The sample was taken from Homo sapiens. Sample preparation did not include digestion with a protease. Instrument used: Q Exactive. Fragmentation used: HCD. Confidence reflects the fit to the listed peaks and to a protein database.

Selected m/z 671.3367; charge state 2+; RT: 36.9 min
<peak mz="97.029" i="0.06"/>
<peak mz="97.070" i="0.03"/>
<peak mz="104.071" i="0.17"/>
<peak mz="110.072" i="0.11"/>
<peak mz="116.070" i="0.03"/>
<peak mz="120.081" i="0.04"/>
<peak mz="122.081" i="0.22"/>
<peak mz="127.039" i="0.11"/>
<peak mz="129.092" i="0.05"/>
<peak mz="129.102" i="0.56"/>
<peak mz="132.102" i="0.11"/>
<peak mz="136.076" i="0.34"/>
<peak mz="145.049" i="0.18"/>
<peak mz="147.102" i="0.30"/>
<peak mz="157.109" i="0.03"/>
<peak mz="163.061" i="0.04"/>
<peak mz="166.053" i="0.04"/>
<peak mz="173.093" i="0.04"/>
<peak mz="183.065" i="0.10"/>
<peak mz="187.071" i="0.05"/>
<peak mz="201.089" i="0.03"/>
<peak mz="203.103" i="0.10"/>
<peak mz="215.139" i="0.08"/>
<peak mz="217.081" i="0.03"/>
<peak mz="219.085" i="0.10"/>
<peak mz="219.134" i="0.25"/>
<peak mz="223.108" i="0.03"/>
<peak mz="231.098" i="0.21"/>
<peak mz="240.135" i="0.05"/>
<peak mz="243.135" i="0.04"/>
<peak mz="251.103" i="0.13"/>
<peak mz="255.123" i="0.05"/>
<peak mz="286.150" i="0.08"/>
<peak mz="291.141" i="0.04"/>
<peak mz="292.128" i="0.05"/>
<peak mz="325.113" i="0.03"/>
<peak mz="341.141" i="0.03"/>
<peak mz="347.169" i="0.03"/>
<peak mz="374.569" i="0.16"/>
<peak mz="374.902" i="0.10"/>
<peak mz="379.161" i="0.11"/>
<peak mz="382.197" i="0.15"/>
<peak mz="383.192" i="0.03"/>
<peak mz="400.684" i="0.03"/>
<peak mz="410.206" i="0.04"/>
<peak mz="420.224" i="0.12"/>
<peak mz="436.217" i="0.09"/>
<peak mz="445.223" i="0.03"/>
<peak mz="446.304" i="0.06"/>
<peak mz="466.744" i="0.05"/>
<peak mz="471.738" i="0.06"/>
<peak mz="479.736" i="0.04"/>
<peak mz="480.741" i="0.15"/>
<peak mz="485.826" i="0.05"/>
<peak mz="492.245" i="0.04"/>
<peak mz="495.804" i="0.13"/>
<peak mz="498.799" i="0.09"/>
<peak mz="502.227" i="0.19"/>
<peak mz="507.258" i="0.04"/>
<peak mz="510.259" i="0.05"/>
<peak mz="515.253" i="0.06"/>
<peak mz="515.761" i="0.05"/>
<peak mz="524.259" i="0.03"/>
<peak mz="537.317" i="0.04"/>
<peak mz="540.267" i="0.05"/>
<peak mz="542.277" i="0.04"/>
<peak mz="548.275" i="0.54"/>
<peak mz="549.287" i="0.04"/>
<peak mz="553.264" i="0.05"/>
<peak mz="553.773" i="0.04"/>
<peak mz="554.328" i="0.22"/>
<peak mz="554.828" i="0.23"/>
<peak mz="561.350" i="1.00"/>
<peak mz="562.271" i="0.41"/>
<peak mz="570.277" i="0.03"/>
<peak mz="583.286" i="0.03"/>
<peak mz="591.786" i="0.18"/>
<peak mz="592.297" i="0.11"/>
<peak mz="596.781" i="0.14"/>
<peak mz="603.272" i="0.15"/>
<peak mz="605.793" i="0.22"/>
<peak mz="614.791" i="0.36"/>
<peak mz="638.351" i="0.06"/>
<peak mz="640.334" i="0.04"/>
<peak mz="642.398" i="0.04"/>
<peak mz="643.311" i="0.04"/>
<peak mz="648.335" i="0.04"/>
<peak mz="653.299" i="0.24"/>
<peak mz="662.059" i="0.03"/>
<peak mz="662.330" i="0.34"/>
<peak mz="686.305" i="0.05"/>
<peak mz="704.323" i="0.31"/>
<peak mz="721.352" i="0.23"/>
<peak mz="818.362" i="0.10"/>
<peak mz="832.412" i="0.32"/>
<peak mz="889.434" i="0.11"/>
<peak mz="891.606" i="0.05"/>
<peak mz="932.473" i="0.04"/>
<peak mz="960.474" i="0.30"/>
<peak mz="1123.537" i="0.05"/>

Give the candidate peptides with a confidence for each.
RESETTKGAYSL
Probability correct: 99%

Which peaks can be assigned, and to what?
132.10 y1, 219.13 y2, 382.20 y3, 510.26 y5, 638.35 y6, 286.15 b2, 502.23 b4, 603.27 b5, 704.32 b6, 832.41 b7, 889.43 b8, 445.22 b8++, 960.47 b9, 480.74 b9++, 1123.54 b10, 562.27 b10++, 605.79 b11++, 492.25 y5-H2O, 686.31 b6-H2O, 436.22 b8-H2O++, 471.74 b9-H2O++, 553.26 b10-H2O++, 596.78 b11-H2O++, 932.47 a9, 662.33 p-H2O++, 292.13 int GAY, 379.16 int GAYS, 420.22 int KGAY, 136.08 Y immonium

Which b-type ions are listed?
b2, b4, b5, b6, b7, b8, b9, b10 and b11.